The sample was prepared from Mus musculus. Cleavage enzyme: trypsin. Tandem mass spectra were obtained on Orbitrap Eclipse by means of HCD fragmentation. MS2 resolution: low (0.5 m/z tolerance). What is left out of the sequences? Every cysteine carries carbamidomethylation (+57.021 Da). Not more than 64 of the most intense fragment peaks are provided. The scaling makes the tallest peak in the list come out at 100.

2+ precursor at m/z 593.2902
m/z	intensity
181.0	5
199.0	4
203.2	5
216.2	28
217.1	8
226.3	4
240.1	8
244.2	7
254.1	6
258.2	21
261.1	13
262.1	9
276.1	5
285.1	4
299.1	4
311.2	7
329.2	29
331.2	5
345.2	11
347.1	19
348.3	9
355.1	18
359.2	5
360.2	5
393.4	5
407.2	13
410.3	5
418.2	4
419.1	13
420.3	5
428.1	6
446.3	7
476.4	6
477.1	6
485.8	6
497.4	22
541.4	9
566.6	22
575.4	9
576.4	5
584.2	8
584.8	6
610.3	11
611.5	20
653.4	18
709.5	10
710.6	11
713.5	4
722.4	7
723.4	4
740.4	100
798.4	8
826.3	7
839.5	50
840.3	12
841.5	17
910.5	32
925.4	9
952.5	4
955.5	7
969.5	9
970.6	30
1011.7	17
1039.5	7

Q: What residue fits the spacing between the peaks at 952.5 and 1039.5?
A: gap=87.0; residue=serine (S); residue mass=87.0

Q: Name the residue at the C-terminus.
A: Lysine (K).

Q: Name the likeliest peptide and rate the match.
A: SSTAVSSFANSK
Posterior probability: 99%

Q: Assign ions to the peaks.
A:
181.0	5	none
199.0	4	none
203.2	5	none
216.2	28	y2-H2O+
217.1	8	none
226.3	4	none
240.1	8	none
244.2	7	none
254.1	6	none
258.2	21	b3-H2O+
261.1	13	none
262.1	9	none
276.1	5	b3+
285.1	4	none
299.1	4	none
311.2	7	none
329.2	29	b4-H2O+
331.2	5	y3-NH3+
345.2	11	none
347.1	19	b4+
348.3	9	y3+
355.1	18	none
359.2	5	none
360.2	5	none
393.4	5	none
407.2	13	none
410.3	5	none
418.2	4	a5+
419.1	13	y4+
420.3	5	none
428.1	6	none
446.3	7	b5+
476.4	6	none
477.1	6	none
485.8	6	none
497.4	22	y10-H2O++
541.4	9	none
566.6	22	none
575.4	9	none
576.4	5	none
584.2	8	none
584.8	6	none
610.3	11	none
611.5	20	none
653.4	18	y6+
709.5	10	none
710.6	11	none
713.5	4	none
722.4	7	y7-H2O+
723.4	4	none
740.4	100	y7+
798.4	8	none
826.3	7	none
839.5	50	y8+
840.3	12	y8+ M+1
841.5	17	none
910.5	32	y9+
925.4	9	none
952.5	4	b10+
955.5	7	none
969.5	9	none
970.6	30	none
1011.7	17	y10+
1039.5	7	b11+

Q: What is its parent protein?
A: Cullin-4B (Cul4b, A2A432), residues 236 to 247.

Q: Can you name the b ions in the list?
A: b3, b4, b5, b10 and b11.

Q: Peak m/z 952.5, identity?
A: That peak, m/z 952.5, is b10+: the first 10 residues (SSTAVSSFAN), charge 1+.